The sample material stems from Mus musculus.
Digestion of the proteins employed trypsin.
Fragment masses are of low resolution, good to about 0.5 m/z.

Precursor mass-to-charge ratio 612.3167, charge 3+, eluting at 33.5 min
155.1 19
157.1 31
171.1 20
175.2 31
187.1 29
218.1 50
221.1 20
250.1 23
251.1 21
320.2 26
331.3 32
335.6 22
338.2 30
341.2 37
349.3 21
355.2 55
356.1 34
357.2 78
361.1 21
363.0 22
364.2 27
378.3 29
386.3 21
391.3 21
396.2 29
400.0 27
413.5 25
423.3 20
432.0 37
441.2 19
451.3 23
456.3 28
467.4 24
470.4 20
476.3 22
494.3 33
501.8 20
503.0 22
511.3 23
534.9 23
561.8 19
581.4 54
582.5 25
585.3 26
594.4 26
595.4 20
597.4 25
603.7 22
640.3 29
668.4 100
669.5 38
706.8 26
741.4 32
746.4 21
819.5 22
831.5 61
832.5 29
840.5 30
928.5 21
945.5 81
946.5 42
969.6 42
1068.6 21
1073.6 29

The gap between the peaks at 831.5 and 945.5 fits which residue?
Gap 114.0: asparagine (N), residue mass 114.0.

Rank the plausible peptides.
KKALSSM[Oxidation]GANYSSYLAK (confidence 99%)

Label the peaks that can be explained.
- y6, 668.4
- y8, 945.5
- y7, 831.5
- y5, 581.4
- y2, 218.1
- y8 iso1, 946.5
- y6 iso1, 669.5
- y4, 494.3
- y3, 331.3
- y10, 1073.6
- y7 iso1, 832.5
- y5 iso1, 582.5
- b6-H2O, 597.4
- b5-NH3, 511.3
- y4-H2O, 476.3
- b8, 819.5
- b10 2+, 503.0
- y8-NH3, 928.5
- b4 2+, 221.1
- b4-H2O, 423.3

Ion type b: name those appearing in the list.
b4, b8 and b10.

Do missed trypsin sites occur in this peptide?
2 skipped, after K1 and K2.

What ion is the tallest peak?
The signal at m/z 668.4 is annotated y6: the last 6 residues (SSYLAK), charge 1+.